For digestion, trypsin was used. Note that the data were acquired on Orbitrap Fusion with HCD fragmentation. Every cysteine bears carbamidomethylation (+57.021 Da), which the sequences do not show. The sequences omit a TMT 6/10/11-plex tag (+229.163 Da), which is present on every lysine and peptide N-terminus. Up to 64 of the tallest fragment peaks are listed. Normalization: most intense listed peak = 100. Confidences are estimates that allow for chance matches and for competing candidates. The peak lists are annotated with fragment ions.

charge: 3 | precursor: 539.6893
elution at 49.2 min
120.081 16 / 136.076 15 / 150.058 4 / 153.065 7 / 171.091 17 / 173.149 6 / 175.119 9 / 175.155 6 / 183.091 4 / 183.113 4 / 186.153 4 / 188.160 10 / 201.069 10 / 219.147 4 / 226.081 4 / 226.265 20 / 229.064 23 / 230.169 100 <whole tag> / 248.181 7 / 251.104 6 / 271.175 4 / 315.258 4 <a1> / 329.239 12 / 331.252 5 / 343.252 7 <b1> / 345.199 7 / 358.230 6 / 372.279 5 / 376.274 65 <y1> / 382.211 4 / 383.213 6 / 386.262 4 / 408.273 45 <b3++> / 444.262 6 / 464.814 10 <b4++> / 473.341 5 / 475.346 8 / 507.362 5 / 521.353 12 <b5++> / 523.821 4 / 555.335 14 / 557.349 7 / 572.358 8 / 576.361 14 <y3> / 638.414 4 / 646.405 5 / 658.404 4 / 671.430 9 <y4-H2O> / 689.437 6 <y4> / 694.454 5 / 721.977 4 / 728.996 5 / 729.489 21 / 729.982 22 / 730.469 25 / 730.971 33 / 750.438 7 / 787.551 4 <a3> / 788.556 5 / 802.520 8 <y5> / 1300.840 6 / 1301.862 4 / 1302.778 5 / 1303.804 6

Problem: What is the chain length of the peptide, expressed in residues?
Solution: Length: 8 residues.

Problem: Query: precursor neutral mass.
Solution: Taking the proton mass 1.00728 off the m/z and then multiplying by 3 gives 1616.046 Da.

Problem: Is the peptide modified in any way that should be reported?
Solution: None.

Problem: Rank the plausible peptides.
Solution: LKDLLAEK
How sure: 95%